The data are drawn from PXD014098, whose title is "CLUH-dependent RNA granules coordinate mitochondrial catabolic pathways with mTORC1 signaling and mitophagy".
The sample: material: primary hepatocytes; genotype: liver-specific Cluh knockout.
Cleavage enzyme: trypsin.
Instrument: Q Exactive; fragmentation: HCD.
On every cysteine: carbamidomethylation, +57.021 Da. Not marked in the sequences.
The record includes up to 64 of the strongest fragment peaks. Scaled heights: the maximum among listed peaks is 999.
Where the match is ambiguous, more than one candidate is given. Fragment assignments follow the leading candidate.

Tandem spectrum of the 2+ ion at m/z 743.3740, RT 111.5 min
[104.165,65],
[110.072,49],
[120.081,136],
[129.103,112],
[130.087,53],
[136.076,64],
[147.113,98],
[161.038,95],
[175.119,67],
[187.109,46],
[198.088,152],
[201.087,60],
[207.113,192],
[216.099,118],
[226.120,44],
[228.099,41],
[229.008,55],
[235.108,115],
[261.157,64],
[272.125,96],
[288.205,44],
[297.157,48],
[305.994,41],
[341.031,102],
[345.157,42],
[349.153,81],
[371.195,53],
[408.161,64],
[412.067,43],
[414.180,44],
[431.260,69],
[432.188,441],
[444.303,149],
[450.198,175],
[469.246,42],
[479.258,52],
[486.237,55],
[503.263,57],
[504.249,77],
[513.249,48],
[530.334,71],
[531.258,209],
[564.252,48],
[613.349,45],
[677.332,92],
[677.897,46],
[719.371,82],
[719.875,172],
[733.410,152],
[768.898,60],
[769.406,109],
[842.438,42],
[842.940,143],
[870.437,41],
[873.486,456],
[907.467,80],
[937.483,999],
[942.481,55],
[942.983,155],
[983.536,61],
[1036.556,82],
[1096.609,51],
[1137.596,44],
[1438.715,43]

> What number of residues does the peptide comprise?
It contains 13 residues.

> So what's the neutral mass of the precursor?
1484.733 Da, which is the difference m/z − 1.00728 multiplied by 2.

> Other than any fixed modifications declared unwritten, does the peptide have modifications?
Yes, oxidation on M8.

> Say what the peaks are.
imm. F: 120.081
y1-H2O: 129.103
y1-NH3: 130.087
imm. Y: 136.076
y1: 147.113
int NT-H2O: 198.088
a2: 207.113
int NT: 216.099
b2: 235.108
y2: 261.157
b3: 349.153
int PYM[+15.9949]: 408.161
y4: 431.260
b4-H2O: 432.188
b4: 450.198
y8++: 469.246
y5: 530.334
b5-H2O: 531.258
int PYM[+15.9949]VG: 564.252
int PYM[+15.9949]VGI: 677.332
y8-CH4SO: 873.486
y8: 937.483
y9: 1036.556
y10: 1137.596

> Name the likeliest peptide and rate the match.
SFNTVPYM[+15.9949]VGINK (0.99)

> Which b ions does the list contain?
b2, b3 and b4.